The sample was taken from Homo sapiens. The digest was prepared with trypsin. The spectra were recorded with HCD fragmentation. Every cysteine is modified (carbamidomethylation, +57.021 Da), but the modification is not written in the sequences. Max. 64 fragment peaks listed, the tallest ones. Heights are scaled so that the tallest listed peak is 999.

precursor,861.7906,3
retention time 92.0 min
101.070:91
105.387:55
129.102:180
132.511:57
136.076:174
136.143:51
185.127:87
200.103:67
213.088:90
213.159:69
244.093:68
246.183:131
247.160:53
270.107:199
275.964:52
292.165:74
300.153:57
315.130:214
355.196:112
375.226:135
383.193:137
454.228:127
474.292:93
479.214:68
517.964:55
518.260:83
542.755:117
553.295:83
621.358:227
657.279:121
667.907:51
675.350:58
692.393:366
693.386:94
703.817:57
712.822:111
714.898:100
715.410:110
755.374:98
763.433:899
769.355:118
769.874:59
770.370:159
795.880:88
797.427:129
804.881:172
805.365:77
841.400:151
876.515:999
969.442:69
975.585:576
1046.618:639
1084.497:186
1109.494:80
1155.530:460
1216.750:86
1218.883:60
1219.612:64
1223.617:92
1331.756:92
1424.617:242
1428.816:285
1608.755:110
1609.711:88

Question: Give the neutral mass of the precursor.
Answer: In daltons, 2582.350, from (m/z − 1.00728) × 3.

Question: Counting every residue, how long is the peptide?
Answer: A total of 24 residues.

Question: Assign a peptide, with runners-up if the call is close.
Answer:
* YKSYDIAQDAPDGLAVLAAFVEVK (90%)

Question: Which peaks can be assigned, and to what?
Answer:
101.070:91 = Q immonium
105.387:55 = none
129.102:180 = y1-H2O
132.511:57 = none
136.076:174 = Y immonium
136.143:51 = none
185.127:87 = IA internal
200.103:67 = AQ internal
213.088:90 = PD internal
213.159:69 = VL internal
244.093:68 = QD internal
246.183:131 = y2
247.160:53 = none
270.107:199 = PDG internal
275.964:52 = none
292.165:74 = b2
300.153:57 = DIA internal
315.130:214 = AQD internal
355.196:112 = none
375.226:135 = y3
383.193:137 = PDGL internal
454.228:127 = PDGLA internal
474.292:93 = y4
479.214:68 = SYDI internal
517.964:55 = none
518.260:83 = none
542.755:117 = b9++
553.295:83 = PDGLAV internal
621.358:227 = y5
657.279:121 = b5
667.907:51 = none
675.350:58 = none
692.393:366 = y6
693.386:94 = none
703.817:57 = b13-H2O++
712.822:111 = b13++
714.898:100 = y14++
715.410:110 = none
755.374:98 = none
763.433:899 = y7
769.355:118 = b14++
769.874:59 = none
770.370:159 = b6
795.880:88 = b15-H2O++
797.427:129 = none
804.881:172 = b15++
805.365:77 = none
841.400:151 = b7
876.515:999 = y8
969.442:69 = none
975.585:576 = y9
1046.618:639 = y10
1084.497:186 = b9
1109.494:80 = none
1155.530:460 = b10
1216.750:86 = y12
1218.883:60 = none
1219.612:64 = none
1223.617:92 = none
1331.756:92 = y13
1424.617:242 = b13
1428.816:285 = y14
1608.755:110 = b15
1609.711:88 = none

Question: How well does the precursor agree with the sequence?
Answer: That is an error of +9.0 ppm, since the calculated m/z is 861.7829.

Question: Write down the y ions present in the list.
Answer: y2, y3, y4, y5, y6, y7, y8, y9, y10, y12, y13 and y14.

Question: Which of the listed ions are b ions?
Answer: b2, b5, b6, b7, b9, b10, b13, b14 and b15.

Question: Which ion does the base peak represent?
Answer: mz=876.515; ion=y8; description=the last 8 residues (LAAFVEVK), charge 1+